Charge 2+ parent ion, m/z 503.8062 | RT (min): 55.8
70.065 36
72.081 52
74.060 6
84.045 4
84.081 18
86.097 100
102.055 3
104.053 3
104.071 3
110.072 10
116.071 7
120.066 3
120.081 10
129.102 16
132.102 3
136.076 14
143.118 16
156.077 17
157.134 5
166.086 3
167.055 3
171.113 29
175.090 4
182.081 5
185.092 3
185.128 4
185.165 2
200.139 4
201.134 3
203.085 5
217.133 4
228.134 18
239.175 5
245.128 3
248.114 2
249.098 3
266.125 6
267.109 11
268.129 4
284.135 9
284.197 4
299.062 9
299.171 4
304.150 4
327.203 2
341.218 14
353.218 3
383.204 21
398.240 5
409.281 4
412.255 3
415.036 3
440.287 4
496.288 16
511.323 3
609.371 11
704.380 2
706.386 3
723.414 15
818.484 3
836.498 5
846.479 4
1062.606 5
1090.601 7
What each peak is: y1 +H 156.077; y2 +Q 284.135; y3 +V 383.204; y4 +I 496.288; y5 +L 609.371; y6 +N 723.414; y7 +I 836.498; b2 +VA 171.113; b3 +I 284.197; b4 +N 398.240; b5 +L 511.323; y2-H2O 266.125; y2-NH3 267.109; y6-NH3 706.386; a2 143.118; int AI-CO 157.134; int AI 185.128; int IN-CO 200.139; int IN 228.134; int AIN 299.171; int INL 341.218; int AINL 412.255; int NLIV 440.287; Imm-V 72.081; Imm-Q-NH3 84.045; Imm-L/I 86.097; Imm-H 110.072
Call: VAINLIVQH
Estimated confidence: very high, 99%
Mods: none
Chemical formula: C46H79N13O12
Precursor error: +0.7 ppm
Intensity explained: 64%
Bonds covered: 7 of 8
Residues whose order the peaks leave open: V1-A2

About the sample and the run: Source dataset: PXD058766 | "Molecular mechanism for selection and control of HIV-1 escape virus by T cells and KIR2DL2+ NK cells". Species in the dataset: Homo sapiens and Human immunodeficiency virus 1. The study examines how HLA-C*12:02-restricted CD8+ T cells select an HIV-1 Pol escape mutant (PolV472A) and how KIR2DL2+ NK cells recognise cells infected with it. HLA class I immunopeptidomes were profiled from CD4.221-C*12:02 cells infected with wild-type NL4-3 or the PolV472A mutant virus, each sample split into odd and even HPLC fraction pools. Conditions of this sample: strain: CD4.221-C*12:02; material: B lymphoblastoid cells; treatment: HIV-1 NL4-3 PolV472A infection; genotype: virus Pol V472A mutant; time: 3 days post infection; extract: HLA class I peptides (W6/32 immunoprecipitation); fraction: even fraction pool. The peptides went into the measurement without being digested by a protease. The data come from Q Exactive HF.